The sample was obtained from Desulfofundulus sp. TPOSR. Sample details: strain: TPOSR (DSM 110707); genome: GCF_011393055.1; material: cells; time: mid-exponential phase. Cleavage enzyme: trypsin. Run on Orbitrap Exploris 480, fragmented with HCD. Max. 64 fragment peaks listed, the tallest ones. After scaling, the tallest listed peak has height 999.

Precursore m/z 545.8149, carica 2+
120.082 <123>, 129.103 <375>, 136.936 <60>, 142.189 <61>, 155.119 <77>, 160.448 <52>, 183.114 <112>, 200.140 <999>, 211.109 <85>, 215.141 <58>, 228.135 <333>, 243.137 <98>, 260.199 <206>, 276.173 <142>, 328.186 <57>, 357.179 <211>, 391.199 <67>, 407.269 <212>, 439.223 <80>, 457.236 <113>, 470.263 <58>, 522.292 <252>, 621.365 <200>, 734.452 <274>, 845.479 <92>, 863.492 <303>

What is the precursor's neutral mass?
Using (m/z − 1.00728) × 2, the mass is 1089.615 Da.

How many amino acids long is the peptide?
The peptide has 9 residues.

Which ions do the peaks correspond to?
y2 = 260.199, y3 = 407.269, y4 = 522.292, y5 = 621.365, y6 = 734.452, y7 = 863.492, b2 = 228.135, b3 = 357.179, b4 = 470.263, y7-18 = 845.479, b2-17 = 211.109, a2 = 200.140, int. LE-28 = 215.141, int. LE = 243.137, int. FK = 276.173, int. DFK = 391.199, int. ELVD = 457.236, immonium F = 120.082

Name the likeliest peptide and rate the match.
{"NLELVDFKL": "99%"}